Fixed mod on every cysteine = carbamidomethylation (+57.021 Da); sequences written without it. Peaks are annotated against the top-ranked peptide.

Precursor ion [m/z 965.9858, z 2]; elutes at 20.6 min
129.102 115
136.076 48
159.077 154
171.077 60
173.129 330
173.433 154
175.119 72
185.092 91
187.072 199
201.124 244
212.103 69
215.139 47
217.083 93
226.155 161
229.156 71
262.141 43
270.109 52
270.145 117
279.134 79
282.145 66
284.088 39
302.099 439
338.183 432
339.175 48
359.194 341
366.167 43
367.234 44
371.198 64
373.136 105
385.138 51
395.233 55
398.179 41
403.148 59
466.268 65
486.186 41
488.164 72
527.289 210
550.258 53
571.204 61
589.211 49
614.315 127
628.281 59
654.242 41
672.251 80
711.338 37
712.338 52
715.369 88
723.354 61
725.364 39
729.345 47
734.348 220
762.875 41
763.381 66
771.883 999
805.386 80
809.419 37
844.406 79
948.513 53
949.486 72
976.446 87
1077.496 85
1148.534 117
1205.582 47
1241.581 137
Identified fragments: 136.076 immonium Y; 159.077 int(TG); 173.129 a2; 175.119 y1; 185.092 int(PS); 201.124 b2; 270.145 b3-H2O; 282.145 int(PPS); 338.183 y2; 395.233 int(PPSI); 466.268 int(PPSIA); 550.258 y4; 723.354 y14(2+); 734.348 y6; 762.875 y15-H2O(2+); 763.381 y15-H2O(2+) isotope; 771.883 y15(2+); 805.386 y7; 976.446 y9; 1077.496 y10; 1148.534 y11
Interpretation: TVSTPPSIATGNAPSPDYR
Match confidence: very strong
Elemental formula: C83H131N23O30 | Monoisotopic mass: 1929.9432 Da | Precursor error: +7.2 ppm | Matched intensity: 48% | Backbone bonds with an ion: 11 of 18 | Precursor neutral mass: 1929.957 Da | Termini: one end was not made by the enzyme

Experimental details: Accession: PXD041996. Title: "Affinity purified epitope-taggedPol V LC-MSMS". The specimen is from Arabidopsis thaliana. Conditions of this sample: strain: T87 cell line; material: cultured cells; genotype: stably expressing 3xFLAG-10xHis-NRPE1 and GFP; extract: anti-FLAG affinity purified Pol V complex; medium: JPL3 medium. Digestion protease: trypsin. For these measurements the instrument was Q Exactive and fragmentation was done by HCD.